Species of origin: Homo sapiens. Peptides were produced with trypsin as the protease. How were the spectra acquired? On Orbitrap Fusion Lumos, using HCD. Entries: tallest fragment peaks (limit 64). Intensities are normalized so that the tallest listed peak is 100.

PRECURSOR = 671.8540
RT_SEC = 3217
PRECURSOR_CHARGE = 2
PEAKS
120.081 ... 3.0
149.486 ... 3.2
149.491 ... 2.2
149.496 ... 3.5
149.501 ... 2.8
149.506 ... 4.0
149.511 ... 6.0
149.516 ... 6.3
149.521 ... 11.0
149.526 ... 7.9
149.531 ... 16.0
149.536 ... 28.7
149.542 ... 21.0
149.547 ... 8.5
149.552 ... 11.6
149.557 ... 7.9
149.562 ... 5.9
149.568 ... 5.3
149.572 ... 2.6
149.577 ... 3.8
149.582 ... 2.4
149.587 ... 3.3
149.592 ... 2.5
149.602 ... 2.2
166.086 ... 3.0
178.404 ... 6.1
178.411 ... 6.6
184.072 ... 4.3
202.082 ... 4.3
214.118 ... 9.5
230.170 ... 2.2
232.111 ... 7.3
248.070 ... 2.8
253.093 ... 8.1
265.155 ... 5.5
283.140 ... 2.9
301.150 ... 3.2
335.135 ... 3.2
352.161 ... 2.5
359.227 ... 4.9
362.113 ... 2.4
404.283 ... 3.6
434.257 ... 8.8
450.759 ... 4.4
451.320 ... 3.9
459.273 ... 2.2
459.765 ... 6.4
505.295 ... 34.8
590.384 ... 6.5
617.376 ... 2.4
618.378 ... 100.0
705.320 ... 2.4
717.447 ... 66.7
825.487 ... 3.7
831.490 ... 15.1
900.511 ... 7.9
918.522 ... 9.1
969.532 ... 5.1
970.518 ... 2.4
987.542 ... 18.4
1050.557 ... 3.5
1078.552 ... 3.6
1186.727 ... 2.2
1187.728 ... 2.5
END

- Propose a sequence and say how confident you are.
  1) [TMTpro]-EAIVNSC[Carbamidomethyl]VF, 0.99

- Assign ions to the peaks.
  * 120.081 = immonium F
* 166.086 = y1
* 184.072 = int(NS-H2O)
* 202.082 = int(NS)
* 214.118 = int(VN)
* 248.070 = int(SC[Carbamidomethyl])
* 265.155 = y2
* 283.140 = int(VNS-H2O)
* 301.150 = int(VNS)
* 362.113 = int(NSC[Carbamidomethyl])
* 434.257 = b1
* 505.295 = b2
* 590.384 = a3
* 618.378 = b3
* 717.447 = b4
* 831.490 = b5
* 900.511 = b6-H2O
* 918.522 = b6
* 1050.557 = a7
* 1078.552 = b7